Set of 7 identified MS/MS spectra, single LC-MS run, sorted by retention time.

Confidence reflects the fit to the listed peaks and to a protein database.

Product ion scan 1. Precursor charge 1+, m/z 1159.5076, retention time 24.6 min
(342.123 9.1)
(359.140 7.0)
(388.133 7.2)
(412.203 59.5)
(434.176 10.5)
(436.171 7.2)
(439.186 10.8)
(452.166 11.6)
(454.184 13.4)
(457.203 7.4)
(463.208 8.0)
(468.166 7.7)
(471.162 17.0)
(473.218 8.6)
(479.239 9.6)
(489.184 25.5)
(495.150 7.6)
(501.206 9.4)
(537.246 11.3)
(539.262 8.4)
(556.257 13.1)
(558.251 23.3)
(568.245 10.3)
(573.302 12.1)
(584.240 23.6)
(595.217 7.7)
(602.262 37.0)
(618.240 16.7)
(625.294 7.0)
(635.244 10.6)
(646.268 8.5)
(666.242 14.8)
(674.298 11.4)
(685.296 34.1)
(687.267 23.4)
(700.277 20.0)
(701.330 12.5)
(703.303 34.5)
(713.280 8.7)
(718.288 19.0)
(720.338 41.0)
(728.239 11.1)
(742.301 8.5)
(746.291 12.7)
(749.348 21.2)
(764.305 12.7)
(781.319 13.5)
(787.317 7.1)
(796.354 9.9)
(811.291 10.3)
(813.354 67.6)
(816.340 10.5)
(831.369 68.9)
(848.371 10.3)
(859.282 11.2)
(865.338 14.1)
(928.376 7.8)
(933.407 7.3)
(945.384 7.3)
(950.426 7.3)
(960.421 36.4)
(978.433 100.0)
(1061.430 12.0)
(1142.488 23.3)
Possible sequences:
  LTEEETQFY, secure
Formula: C52H74N10O20; Error: -6.7 ppm; Explained intensity: 46%; Bond coverage: 7 of 8; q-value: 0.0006
Labelled peaks:
(342.123 9.1) n/a
(359.140 7.0) n/a
(388.133 7.2) internal EEE
(412.203 59.5) n/a
(434.176 10.5) n/a
(436.171 7.2) n/a
(439.186 10.8) n/a
(452.166 11.6) n/a
(454.184 13.4) n/a
(457.203 7.4) y3
(463.208 8.0) n/a
(468.166 7.7) n/a
(471.162 17.0) n/a
(473.218 8.6) b4
(479.239 9.6) n/a
(489.184 25.5) internal TEEE
(495.150 7.6) n/a
(501.206 9.4) n/a
(537.246 11.3) n/a
(539.262 8.4) n/a
(556.257 13.1) n/a
(558.251 23.3) y4
(568.245 10.3) n/a
(573.302 12.1) n/a
(584.240 23.6) b5-H2O
(595.217 7.7) n/a
(602.262 37.0) b5
(618.240 16.7) n/a
(625.294 7.0) n/a
(635.244 10.6) n/a
(646.268 8.5) n/a
(666.242 14.8) n/a
(674.298 11.4) n/a
(685.296 34.1) b6-H2O
(687.267 23.4) n/a
(700.277 20.0) n/a
(701.330 12.5) n/a
(703.303 34.5) b6
(713.280 8.7) n/a
(718.288 19.0) n/a
(720.338 41.0) n/a
(728.239 11.1) n/a
(742.301 8.5) n/a
(746.291 12.7) n/a
(749.348 21.2) n/a
(764.305 12.7) n/a
(781.319 13.5) n/a
(787.317 7.1) n/a
(796.354 9.9) n/a
(811.291 10.3) n/a
(813.354 67.6) b7-H2O
(816.340 10.5) y6
(831.369 68.9) b7
(848.371 10.3) n/a
(859.282 11.2) n/a
(865.338 14.1) n/a
(928.376 7.8) n/a
(933.407 7.3) n/a
(945.384 7.3) y7
(950.426 7.3) a8
(960.421 36.4) b8-H2O
(978.433 100.0) b8
(1061.430 12.0) n/a
(1142.488 23.3) parent-NH3

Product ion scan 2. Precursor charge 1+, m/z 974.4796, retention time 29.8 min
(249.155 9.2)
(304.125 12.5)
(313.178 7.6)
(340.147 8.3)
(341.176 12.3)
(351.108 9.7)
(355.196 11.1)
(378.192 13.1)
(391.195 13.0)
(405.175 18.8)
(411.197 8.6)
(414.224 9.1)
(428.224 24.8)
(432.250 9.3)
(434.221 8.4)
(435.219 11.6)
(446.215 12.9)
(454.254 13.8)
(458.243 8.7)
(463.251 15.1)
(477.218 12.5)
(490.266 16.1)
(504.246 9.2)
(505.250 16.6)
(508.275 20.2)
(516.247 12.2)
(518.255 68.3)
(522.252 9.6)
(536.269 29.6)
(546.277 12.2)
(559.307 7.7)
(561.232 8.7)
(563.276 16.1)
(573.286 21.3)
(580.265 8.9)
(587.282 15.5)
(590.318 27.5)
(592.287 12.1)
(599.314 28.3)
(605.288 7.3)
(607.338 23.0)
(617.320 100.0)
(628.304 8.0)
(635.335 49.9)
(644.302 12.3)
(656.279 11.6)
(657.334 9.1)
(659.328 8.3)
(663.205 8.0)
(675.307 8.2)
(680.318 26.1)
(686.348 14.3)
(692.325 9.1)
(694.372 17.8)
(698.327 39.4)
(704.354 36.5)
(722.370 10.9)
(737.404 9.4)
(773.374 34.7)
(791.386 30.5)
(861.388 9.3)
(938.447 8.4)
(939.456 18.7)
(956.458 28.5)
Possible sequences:
  LYTGTVSSF, secure
Formula: C45H67N9O15; Error: -3.4 ppm; Explained intensity: 48%; Bond coverage: 7 of 8; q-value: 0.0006; Protein's organism: Homo sapiens
Labelled peaks:
(249.155 9.2) a2
(304.125 12.5) n/a
(313.178 7.6) n/a
(340.147 8.3) y3
(341.176 12.3) n/a
(351.108 9.7) n/a
(355.196 11.1) n/a
(378.192 13.1) b3
(391.195 13.0) n/a
(405.175 18.8) n/a
(411.197 8.6) n/a
(414.224 9.1) n/a
(428.224 24.8) n/a
(432.250 9.3) n/a
(434.221 8.4) n/a
(435.219 11.6) b4
(446.215 12.9) n/a
(454.254 13.8) n/a
(458.243 8.7) n/a
(463.251 15.1) n/a
(477.218 12.5) n/a
(490.266 16.1) n/a
(504.246 9.2) n/a
(505.250 16.6) n/a
(508.275 20.2) a5
(516.247 12.2) n/a
(518.255 68.3) b5-H2O
(522.252 9.6) y5-H2O
(536.269 29.6) b5
(546.277 12.2) n/a
(559.307 7.7) n/a
(561.232 8.7) n/a
(563.276 16.1) n/a
(573.286 21.3) n/a
(580.265 8.9) n/a
(587.282 15.5) n/a
(590.318 27.5) n/a
(592.287 12.1) n/a
(599.314 28.3) n/a
(605.288 7.3) n/a
(607.338 23.0) a6
(617.320 100.0) b6-H2O
(628.304 8.0) n/a
(635.335 49.9) b6
(644.302 12.3) n/a
(656.279 11.6) n/a
(657.334 9.1) n/a
(659.328 8.3) n/a
(663.205 8.0) n/a
(675.307 8.2) n/a
(680.318 26.1) y7-H2O
(686.348 14.3) n/a
(692.325 9.1) n/a
(694.372 17.8) a7
(698.327 39.4) y7
(704.354 36.5) b7-H2O
(722.370 10.9) b7
(737.404 9.4) n/a
(773.374 34.7) n/a
(791.386 30.5) b8-H2O
(861.388 9.3) y8
(938.447 8.4) n/a
(939.456 18.7) n/a
(956.458 28.5) parent-H2O

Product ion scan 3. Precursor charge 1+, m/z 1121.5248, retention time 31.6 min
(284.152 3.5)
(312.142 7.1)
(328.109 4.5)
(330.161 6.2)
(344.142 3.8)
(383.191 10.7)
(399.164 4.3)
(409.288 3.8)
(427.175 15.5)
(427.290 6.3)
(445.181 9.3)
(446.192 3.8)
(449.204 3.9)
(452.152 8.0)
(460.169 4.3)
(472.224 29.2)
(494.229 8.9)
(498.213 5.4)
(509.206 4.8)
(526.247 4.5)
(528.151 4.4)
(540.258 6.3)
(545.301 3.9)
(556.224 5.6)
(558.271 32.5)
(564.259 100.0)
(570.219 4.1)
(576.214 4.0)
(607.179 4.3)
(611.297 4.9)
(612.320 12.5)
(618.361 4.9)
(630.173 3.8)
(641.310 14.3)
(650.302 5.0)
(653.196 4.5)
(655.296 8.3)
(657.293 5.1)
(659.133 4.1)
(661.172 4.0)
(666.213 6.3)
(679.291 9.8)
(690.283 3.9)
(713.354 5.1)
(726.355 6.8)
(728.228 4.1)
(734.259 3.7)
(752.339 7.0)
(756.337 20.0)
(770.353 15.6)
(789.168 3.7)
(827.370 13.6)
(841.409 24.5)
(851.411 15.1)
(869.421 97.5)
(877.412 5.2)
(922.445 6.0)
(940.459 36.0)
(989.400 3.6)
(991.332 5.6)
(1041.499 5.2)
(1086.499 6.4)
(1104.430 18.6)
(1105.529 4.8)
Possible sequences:
  LTDIDPDVAY, secure
Formula: C50H76N10O19; Error: -10.1 ppm; Explained intensity: 51%; Bond coverage: 6 of 9; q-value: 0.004; Protein's organism: Homo sapiens
Labelled peaks:
(284.152 3.5) n/a
(312.142 7.1) n/a
(328.109 4.5) internal DPD
(330.161 6.2) b3
(344.142 3.8) internal DID
(383.191 10.7) internal PDVA
(399.164 4.3) n/a
(409.288 3.8) n/a
(427.175 15.5) internal DPDV
(427.290 6.3) n/a
(445.181 9.3) n/a
(446.192 3.8) n/a
(449.204 3.9) y4-H2O
(452.152 8.0) n/a
(460.169 4.3) n/a
(472.224 29.2) n/a
(494.229 8.9) n/a
(498.213 5.4) n/a
(509.206 4.8) n/a
(526.247 4.5) n/a
(528.151 4.4) n/a
(540.258 6.3) n/a
(545.301 3.9) n/a
(556.224 5.6) n/a
(558.271 32.5) b5
(564.259 100.0) y5
(570.219 4.1) n/a
(576.214 4.0) n/a
(607.179 4.3) n/a
(611.297 4.9) n/a
(612.320 12.5) n/a
(618.361 4.9) n/a
(630.173 3.8) n/a
(641.310 14.3) n/a
(650.302 5.0) n/a
(653.196 4.5) n/a
(655.296 8.3) n/a
(657.293 5.1) n/a
(659.133 4.1) n/a
(661.172 4.0) n/a
(666.213 6.3) n/a
(679.291 9.8) y6
(690.283 3.9) n/a
(713.354 5.1) n/a
(726.355 6.8) n/a
(728.228 4.1) n/a
(734.259 3.7) n/a
(752.339 7.0) b7-H2O
(756.337 20.0) n/a
(770.353 15.6) b7
(789.168 3.7) n/a
(827.370 13.6) n/a
(841.409 24.5) n/a
(851.411 15.1) b8-H2O
(869.421 97.5) b8
(877.412 5.2) n/a
(922.445 6.0) b9-H2O
(940.459 36.0) b9
(989.400 3.6) n/a
(991.332 5.6) n/a
(1041.499 5.2) n/a
(1086.499 6.4) n/a
(1104.430 18.6) n/a
(1105.529 4.8) n/a

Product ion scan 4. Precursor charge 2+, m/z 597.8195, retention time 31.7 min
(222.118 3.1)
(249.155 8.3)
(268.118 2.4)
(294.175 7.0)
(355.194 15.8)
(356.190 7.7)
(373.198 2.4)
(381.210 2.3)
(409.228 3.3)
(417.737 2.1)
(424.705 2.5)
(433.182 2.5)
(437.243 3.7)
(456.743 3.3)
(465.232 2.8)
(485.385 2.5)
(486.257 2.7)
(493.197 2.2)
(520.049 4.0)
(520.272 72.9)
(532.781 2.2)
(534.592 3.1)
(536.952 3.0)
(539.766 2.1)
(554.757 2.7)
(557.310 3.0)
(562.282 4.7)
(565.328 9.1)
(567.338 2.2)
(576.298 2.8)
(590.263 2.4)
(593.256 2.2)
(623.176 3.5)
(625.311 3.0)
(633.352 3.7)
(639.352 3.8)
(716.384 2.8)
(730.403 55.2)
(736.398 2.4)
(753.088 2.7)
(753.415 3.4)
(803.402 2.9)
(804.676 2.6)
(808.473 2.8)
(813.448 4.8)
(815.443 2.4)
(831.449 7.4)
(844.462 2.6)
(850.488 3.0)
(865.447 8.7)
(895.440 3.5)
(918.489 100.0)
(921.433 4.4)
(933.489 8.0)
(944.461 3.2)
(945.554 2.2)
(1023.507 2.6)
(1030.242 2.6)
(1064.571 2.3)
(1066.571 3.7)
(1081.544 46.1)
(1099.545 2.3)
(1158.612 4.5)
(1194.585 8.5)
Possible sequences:
  IYSTPLPEKF, secure
Formula: C58H87N11O16; Error: -7.3 ppm; Explained intensity: 67%; Bond coverage: 7 of 9; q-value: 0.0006; Protein's organism: Homo sapiens
Labelled peaks:
(222.118 3.1) n/a
(249.155 8.3) a2
(268.118 2.4) n/a
(294.175 7.0) y2
(355.194 15.8) internal PEK
(356.190 7.7) n/a
(373.198 2.4) n/a
(381.210 2.3) n/a
(409.228 3.3) n/a
(417.737 2.1) n/a
(424.705 2.5) n/a
(433.182 2.5) n/a
(437.243 3.7) n/a
(456.743 3.3) n/a
(465.232 2.8) b4
(485.385 2.5) n/a
(486.257 2.7) n/a
(493.197 2.2) n/a
(520.049 4.0) n/a
(520.272 72.9) y4
(532.781 2.2) n/a
(534.592 3.1) n/a
(536.952 3.0) n/a
(539.766 2.1) n/a
(554.757 2.7) n/a
(557.310 3.0) n/a
(562.282 4.7) b5
(565.328 9.1) internal PLPEK
(567.338 2.2) n/a
(576.298 2.8) n/a
(590.263 2.4) n/a
(593.256 2.2) n/a
(623.176 3.5) n/a
(625.311 3.0) n/a
(633.352 3.7) y5
(639.352 3.8) n/a
(716.384 2.8) n/a
(730.403 55.2) y6
(736.398 2.4) n/a
(753.088 2.7) n/a
(753.415 3.4) n/a
(803.402 2.9) n/a
(804.676 2.6) n/a
(808.473 2.8) n/a
(813.448 4.8) y7-H2O
(815.443 2.4) n/a
(831.449 7.4) y7
(844.462 2.6) n/a
(850.488 3.0) n/a
(865.447 8.7) n/a
(895.440 3.5) n/a
(918.489 100.0) y8
(921.433 4.4) n/a
(933.489 8.0) n/a
(944.461 3.2) n/a
(945.554 2.2) n/a
(1023.507 2.6) n/a
(1030.242 2.6) n/a
(1064.571 2.3) n/a
(1066.571 3.7) n/a
(1081.544 46.1) y9
(1099.545 2.3) n/a
(1158.612 4.5) n/a
(1194.585 8.5) n/a

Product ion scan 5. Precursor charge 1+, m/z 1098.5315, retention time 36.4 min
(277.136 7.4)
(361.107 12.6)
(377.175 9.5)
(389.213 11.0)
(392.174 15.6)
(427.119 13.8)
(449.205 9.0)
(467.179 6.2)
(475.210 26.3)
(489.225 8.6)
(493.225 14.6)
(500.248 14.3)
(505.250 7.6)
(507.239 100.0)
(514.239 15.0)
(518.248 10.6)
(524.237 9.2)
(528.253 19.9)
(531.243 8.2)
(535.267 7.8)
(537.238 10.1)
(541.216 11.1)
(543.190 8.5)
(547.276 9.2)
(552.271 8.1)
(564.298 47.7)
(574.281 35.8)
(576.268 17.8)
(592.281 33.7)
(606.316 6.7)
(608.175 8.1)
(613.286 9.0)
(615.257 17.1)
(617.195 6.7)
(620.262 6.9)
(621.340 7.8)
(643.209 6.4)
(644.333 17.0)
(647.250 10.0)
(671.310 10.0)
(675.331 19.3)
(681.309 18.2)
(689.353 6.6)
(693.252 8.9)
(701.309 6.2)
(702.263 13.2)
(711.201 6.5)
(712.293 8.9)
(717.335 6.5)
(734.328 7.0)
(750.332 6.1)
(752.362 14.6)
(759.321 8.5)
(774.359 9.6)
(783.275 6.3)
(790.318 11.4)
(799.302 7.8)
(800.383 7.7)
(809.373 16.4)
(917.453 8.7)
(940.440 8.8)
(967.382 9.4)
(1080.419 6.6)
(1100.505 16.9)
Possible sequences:
  YLDTVPEVY, secure
Formula: C52H75N9O17; Error: -3.5 ppm; Explained intensity: 38%; Bond coverage: 5 of 8; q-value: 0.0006; Protein's organism: Homo sapiens
Labelled peaks:
(277.136 7.4) n/a
(361.107 12.6) n/a
(377.175 9.5) n/a
(389.213 11.0) n/a
(392.174 15.6) b3
(427.119 13.8) n/a
(449.205 9.0) n/a
(467.179 6.2) n/a
(475.210 26.3) b4-H2O
(489.225 8.6) y4-H2O
(493.225 14.6) b4
(500.248 14.3) n/a
(505.250 7.6) n/a
(507.239 100.0) y4
(514.239 15.0) n/a
(518.248 10.6) n/a
(524.237 9.2) n/a
(528.253 19.9) n/a
(531.243 8.2) n/a
(535.267 7.8) n/a
(537.238 10.1) n/a
(541.216 11.1) n/a
(543.190 8.5) n/a
(547.276 9.2) n/a
(552.271 8.1) n/a
(564.298 47.7) a5
(574.281 35.8) b5-H2O
(576.268 17.8) n/a
(592.281 33.7) b5
(606.316 6.7) y5
(608.175 8.1) n/a
(613.286 9.0) n/a
(615.257 17.1) n/a
(617.195 6.7) n/a
(620.262 6.9) n/a
(621.340 7.8) n/a
(643.209 6.4) n/a
(644.333 17.0) n/a
(647.250 10.0) n/a
(671.310 10.0) b6-H2O
(675.331 19.3) n/a
(681.309 18.2) n/a
(689.353 6.6) b6
(693.252 8.9) n/a
(701.309 6.2) n/a
(702.263 13.2) n/a
(711.201 6.5) n/a
(712.293 8.9) n/a
(717.335 6.5) n/a
(734.328 7.0) n/a
(750.332 6.1) n/a
(752.362 14.6) n/a
(759.321 8.5) n/a
(774.359 9.6) n/a
(783.275 6.3) n/a
(790.318 11.4) n/a
(799.302 7.8) n/a
(800.383 7.7) b7-H2O
(809.373 16.4) n/a
(917.453 8.7) b8
(940.440 8.8) n/a
(967.382 9.4) n/a
(1080.419 6.6) n/a
(1100.505 16.9) n/a

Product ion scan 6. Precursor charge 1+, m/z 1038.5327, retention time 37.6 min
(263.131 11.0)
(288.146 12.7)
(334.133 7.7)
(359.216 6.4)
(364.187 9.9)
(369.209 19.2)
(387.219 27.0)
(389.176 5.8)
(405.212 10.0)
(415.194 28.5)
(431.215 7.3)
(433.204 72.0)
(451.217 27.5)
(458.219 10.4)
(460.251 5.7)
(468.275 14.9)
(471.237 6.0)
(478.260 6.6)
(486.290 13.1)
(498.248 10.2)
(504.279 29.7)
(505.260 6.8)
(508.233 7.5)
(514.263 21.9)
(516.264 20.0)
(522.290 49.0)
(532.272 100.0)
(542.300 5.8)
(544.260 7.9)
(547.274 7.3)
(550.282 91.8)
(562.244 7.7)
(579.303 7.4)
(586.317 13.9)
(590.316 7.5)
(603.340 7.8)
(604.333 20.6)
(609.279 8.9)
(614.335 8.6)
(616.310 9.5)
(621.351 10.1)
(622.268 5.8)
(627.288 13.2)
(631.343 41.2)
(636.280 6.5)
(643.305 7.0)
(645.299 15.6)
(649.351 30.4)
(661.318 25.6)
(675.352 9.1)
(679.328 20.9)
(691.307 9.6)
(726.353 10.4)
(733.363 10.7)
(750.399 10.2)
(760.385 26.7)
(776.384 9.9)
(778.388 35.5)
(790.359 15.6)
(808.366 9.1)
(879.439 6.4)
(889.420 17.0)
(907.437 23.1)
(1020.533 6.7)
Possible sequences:
  VYTSVVEEL, secure
Formula: C47H75N9O17; Error: -2.6 ppm; Explained intensity: 55%; Bond coverage: 7 of 8; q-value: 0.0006; Protein's organism: Homo sapiens
Labelled peaks:
(263.131 11.0) b2
(288.146 12.7) n/a
(334.133 7.7) n/a
(359.216 6.4) n/a
(364.187 9.9) b3
(369.209 19.2) n/a
(387.219 27.0) internal TSVV
(389.176 5.8) n/a
(405.212 10.0) n/a
(415.194 28.5) n/a
(431.215 7.3) n/a
(433.204 72.0) b4-H2O
(451.217 27.5) b4
(458.219 10.4) n/a
(460.251 5.7) n/a
(468.275 14.9) n/a
(471.237 6.0) y4-H2O
(478.260 6.6) n/a
(486.290 13.1) n/a
(498.248 10.2) n/a
(504.279 29.7) n/a
(505.260 6.8) n/a
(508.233 7.5) n/a
(514.263 21.9) n/a
(516.264 20.0) n/a
(522.290 49.0) a5
(532.272 100.0) b5-H2O
(542.300 5.8) n/a
(544.260 7.9) n/a
(547.274 7.3) n/a
(550.282 91.8) b5
(562.244 7.7) n/a
(579.303 7.4) n/a
(586.317 13.9) n/a
(590.316 7.5) n/a
(603.340 7.8) n/a
(604.333 20.6) n/a
(609.279 8.9) n/a
(614.335 8.6) n/a
(616.310 9.5) n/a
(621.351 10.1) a6
(622.268 5.8) n/a
(627.288 13.2) n/a
(631.343 41.2) b6-H2O
(636.280 6.5) n/a
(643.305 7.0) n/a
(645.299 15.6) n/a
(649.351 30.4) b6
(661.318 25.6) n/a
(675.352 9.1) y6
(679.328 20.9) n/a
(691.307 9.6) n/a
(726.353 10.4) n/a
(733.363 10.7) n/a
(750.399 10.2) a7
(760.385 26.7) b7-H2O
(776.384 9.9) y7
(778.388 35.5) b7
(790.359 15.6) n/a
(808.366 9.1) n/a
(879.439 6.4) a8
(889.420 17.0) b8-H2O
(907.437 23.1) b8
(1020.533 6.7) parent-H2O

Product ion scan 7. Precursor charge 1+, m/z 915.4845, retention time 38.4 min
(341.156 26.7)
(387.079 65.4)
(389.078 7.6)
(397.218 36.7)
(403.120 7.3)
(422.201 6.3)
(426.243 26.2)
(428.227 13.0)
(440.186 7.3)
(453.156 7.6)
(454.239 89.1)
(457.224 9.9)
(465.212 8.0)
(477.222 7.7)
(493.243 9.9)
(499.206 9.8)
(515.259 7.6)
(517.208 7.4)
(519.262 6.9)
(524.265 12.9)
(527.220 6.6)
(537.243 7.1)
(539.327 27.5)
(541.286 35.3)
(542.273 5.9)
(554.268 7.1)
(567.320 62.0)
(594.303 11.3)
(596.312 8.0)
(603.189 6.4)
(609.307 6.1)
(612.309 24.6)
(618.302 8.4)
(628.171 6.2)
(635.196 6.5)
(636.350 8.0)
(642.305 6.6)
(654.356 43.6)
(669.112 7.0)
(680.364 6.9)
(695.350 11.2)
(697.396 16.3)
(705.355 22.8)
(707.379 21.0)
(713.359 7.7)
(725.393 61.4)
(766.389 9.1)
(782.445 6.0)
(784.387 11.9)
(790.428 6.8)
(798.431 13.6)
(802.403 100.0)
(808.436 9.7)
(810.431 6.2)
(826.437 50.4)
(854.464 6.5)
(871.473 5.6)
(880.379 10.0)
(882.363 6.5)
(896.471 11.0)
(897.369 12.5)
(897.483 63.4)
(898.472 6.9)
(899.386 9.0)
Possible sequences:
  IPWGISATA, secure
Formula: C43H66N10O12; Error: -9.8 ppm; Explained intensity: 63%; Bond coverage: 8 of 8; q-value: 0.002; Protein's organism: Homo sapiens
Labelled peaks:
(341.156 26.7) internal PWG
(387.079 65.4) n/a
(389.078 7.6) n/a
(397.218 36.7) b3
(403.120 7.3) n/a
(422.201 6.3) n/a
(426.243 26.2) a4
(428.227 13.0) n/a
(440.186 7.3) n/a
(453.156 7.6) n/a
(454.239 89.1) b4
(457.224 9.9) n/a
(465.212 8.0) n/a
(477.222 7.7) n/a
(493.243 9.9) n/a
(499.206 9.8) n/a
(515.259 7.6) n/a
(517.208 7.4) n/a
(519.262 6.9) y6
(524.265 12.9) n/a
(527.220 6.6) n/a
(537.243 7.1) n/a
(539.327 27.5) a5
(541.286 35.3) n/a
(542.273 5.9) n/a
(554.268 7.1) n/a
(567.320 62.0) b5
(594.303 11.3) n/a
(596.312 8.0) n/a
(603.189 6.4) n/a
(609.307 6.1) n/a
(612.309 24.6) internal PWGISA
(618.302 8.4) n/a
(628.171 6.2) n/a
(635.196 6.5) n/a
(636.350 8.0) b6-H2O
(642.305 6.6) n/a
(654.356 43.6) b6
(669.112 7.0) n/a
(680.364 6.9) n/a
(695.350 11.2) n/a
(697.396 16.3) a7
(705.355 22.8) y7
(707.379 21.0) b7-H2O
(713.359 7.7) n/a
(725.393 61.4) b7
(766.389 9.1) n/a
(782.445 6.0) n/a
(784.387 11.9) y8-H2O
(790.428 6.8) n/a
(798.431 13.6) a8
(802.403 100.0) y8
(808.436 9.7) b8-H2O
(810.431 6.2) n/a
(826.437 50.4) b8
(854.464 6.5) n/a
(871.473 5.6) n/a
(880.379 10.0) n/a
(882.363 6.5) n/a
(896.471 11.0) n/a
(897.369 12.5) n/a
(897.483 63.4) parent-H2O
(898.472 6.9) parent-NH3
(899.386 9.0) n/a

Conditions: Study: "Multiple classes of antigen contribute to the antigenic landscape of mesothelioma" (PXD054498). Sample source (organism): Homo sapiens. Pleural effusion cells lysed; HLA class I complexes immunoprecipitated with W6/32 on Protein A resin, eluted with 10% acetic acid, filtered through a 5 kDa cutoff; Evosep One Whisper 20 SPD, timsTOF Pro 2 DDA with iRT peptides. The sample: material: pleural effusion cells; clinical group: epithelioid malignant pleural mesothelioma; extract: HLA class I peptides (W6/32 immunoprecipitation). These peptides were analyzed without prior protease digestion. Acquisition was done on Bruker Daltonics timsTOF series.